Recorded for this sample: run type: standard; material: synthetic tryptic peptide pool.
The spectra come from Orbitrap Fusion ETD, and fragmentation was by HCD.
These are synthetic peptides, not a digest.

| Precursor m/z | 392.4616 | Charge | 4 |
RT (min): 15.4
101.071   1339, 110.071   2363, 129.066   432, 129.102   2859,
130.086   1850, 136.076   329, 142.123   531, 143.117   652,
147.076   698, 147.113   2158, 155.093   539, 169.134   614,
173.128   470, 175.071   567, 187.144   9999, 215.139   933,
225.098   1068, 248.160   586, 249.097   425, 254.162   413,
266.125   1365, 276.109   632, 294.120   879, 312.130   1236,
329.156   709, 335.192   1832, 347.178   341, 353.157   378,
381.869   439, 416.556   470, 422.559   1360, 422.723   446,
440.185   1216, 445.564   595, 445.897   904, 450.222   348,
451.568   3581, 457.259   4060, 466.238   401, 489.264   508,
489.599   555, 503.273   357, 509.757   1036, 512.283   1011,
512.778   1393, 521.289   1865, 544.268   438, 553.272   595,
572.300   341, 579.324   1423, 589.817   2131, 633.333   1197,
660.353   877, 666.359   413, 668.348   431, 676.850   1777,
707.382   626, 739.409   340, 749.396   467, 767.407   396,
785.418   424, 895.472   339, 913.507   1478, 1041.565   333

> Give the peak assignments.
147.113: y1, 248.160: y2, 335.192: y3, 450.222: y4, 660.353: y6, 913.507: y8, 457.259: y8^2, 1041.565: y9, 521.289: y9^2, 589.817: y10^2, 633.333: y11^2, 422.559: y11^3, 676.850: y12^2, 451.568: y12^3, 489.264: y13^3, 215.139: b2, 129.102: y1-H2O, 130.086: y1-NH3, 512.283: y9-H2O^2, 512.778: y9-NH3^2, 187.144: a2, 147.076: int. SS-CO, 175.071: int. SS, 225.098: int. SH, 254.162: int. PR, 266.125: int. HQ, 294.120: int. SSH-H2O, 312.130: int. SSH, 353.157: int. SHQ, 440.185: int. SSHQ, 579.324: int. PRPLD, 666.359: int. PRPLDS, 101.071: imm(Q), 110.071: imm(H), 489.599: y13^3 M+1

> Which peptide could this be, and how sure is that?
TLSSHQPRPLDSTK (firm)

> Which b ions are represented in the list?
b2.

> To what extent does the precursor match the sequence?
theoretical_mz=392.4613; error=+0.7 ppm.

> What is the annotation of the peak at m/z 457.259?
The signal at m/z 457.259 corresponds to y8^2, namely the last 8 residues (PRPLDSTK), charge 2+.

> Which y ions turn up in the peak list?
y1, y2, y3, y4, y6, y8, y9, y10, y11, y12 and y13.